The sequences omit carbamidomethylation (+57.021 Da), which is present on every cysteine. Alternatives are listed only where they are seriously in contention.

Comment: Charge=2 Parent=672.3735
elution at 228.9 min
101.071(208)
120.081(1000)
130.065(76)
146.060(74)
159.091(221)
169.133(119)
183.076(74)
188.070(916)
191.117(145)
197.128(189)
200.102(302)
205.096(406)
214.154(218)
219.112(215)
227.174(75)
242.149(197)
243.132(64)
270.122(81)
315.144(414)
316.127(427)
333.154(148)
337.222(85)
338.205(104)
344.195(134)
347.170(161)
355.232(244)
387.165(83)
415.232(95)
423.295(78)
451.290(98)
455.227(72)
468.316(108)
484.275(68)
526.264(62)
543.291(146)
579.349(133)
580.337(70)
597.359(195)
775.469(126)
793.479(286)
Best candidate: QILIEPVFAQW [99%]
Formula: C66H98N14O16 | Calculated mass: 1342.7285 Da | Matched intensity: 81% | Cleavages seen: 7 of 10 | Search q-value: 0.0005 | Neutral mass: 1342.732 Da | Peptide ends: one end was not made by the enzyme | Residues the ladder does not order: Q1-I2, P6-V7, F8-A9
Explained peaks: 205.096 is y1, 333.154 is y2, 242.149 is b2, 355.232 is b3, 468.316 is b4, 597.359 is b5, 793.479 is b7, 315.144 is y2-H2O, 316.127 is y2-NH3, 387.165 is y3-NH3, 337.222 is b3-H2O, 338.205 is b3-NH3, 451.290 is b4-NH3, 579.349 is b5-H2O, 580.337 is b5-NH3, 775.469 is b7-H2O, 101.071 is a1, 214.154 is a2, 169.133 is internal PV-CO, 191.117 is internal FA-CO, 197.128 is internal PV, 200.102 is internal AQ, 219.112 is internal FA, 227.174 is internal IL, 243.132 is internal IE, 344.195 is internal PVF, 347.170 is internal FAQ, 415.232 is internal PVFA, 543.291 is internal PVFAQ, 120.081 is F immonium, 159.091 is W immonium

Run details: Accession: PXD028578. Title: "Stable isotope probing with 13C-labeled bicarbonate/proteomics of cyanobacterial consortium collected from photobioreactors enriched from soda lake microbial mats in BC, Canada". The biological source of the sample is Phormidium sp. OSCR. Experimental condition: material: cell pellet; treatment: 13C-bicarbonate (2% 13C); setting: stirred photobioreactor, 16:8 h light:dark. Proteolysis was carried out with trypsin. Fragment spectra were generated by HCD and measured on Q Exactive.